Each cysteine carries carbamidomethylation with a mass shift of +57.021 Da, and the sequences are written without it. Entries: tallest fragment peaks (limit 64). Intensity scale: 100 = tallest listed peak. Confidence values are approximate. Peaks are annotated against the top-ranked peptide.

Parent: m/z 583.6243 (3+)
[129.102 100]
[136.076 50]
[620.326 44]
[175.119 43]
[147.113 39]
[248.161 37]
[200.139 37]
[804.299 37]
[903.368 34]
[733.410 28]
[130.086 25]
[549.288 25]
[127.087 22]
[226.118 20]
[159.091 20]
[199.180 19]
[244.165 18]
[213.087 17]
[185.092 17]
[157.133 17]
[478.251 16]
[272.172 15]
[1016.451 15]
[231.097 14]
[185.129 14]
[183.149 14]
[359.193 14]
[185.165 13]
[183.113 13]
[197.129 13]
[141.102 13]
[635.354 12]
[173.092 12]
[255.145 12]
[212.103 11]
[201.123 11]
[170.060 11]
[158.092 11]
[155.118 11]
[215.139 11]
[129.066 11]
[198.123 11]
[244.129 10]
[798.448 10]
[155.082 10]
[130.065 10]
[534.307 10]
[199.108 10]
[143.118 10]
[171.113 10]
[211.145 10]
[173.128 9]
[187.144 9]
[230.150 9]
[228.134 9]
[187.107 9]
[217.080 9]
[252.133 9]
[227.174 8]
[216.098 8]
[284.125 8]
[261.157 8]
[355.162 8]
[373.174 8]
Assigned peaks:
147.113,y(1)
248.161,y(2)
478.251,y(4)
549.288,y(5)
620.326,y(6)
733.410,y(7)
244.129,b(2)
373.174,b(3)
804.299,b(8)
903.368,b(9)
1016.451,b(10)
129.102,y(1)-H2O
130.086,y(1)-NH3
230.150,y(2)-H2O
359.193,y(3)-H2O
226.118,b(2)-H2O
355.162,b(3)-H2O
Rank 1: KN(+0.98)EGGSDDVIIAATETK (98%)
Monoisotopic mass: 1747.8476 Da | Error: +2.0 ppm | Explained intensity: 42% | Cleavages seen: 10 of 16 | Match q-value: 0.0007 | Observed mass: 1747.851 Da | Stretches of unproven order: K1-N2, G4-D8, T14-E15

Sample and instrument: The digest was prepared with trypsin. The experiment used HCD for fragmentation.